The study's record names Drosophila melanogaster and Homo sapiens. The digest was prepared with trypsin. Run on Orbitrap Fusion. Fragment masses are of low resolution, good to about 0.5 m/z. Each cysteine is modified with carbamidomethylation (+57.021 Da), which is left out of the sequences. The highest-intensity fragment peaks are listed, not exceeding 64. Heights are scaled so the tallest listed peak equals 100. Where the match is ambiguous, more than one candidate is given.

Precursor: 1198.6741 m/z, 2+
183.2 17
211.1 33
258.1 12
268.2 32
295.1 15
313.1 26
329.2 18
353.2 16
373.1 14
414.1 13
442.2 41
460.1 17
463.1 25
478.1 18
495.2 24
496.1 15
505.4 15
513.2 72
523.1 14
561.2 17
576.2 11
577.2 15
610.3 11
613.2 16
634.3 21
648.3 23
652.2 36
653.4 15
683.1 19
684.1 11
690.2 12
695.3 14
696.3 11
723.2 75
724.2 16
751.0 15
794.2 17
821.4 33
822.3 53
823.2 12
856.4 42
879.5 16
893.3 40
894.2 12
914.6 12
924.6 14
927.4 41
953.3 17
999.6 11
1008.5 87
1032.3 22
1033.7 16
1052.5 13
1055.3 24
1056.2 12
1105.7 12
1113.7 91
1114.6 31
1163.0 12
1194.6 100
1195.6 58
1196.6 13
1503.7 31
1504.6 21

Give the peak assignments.
- y2-H2O, 258.1
- b3, 268.2
- a4, 353.2
- y3, 373.1
- y4-H2O, 442.2
- y4, 460.1
- b5, 478.1
- y5, 561.2
- b8, 822.3
- b8 M+1, 823.2
- y8, 856.4
- b9, 893.3
- b9 M+1, 894.2
- y9, 927.4
- y20-H2O²⁺, 999.6
- y20²⁺ or y10-H2O, 1008.5
- y22²⁺, 1113.7
- y12, 1194.6
- y12 M+1, 1195.6
- y15, 1503.7
- y15 M+1, 1504.6

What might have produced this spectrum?
AVPLPSQEAPIVPAVAPVVTSPEK [0.99]

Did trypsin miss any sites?
None were missed.

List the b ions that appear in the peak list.
b3, b5, b8 and b9.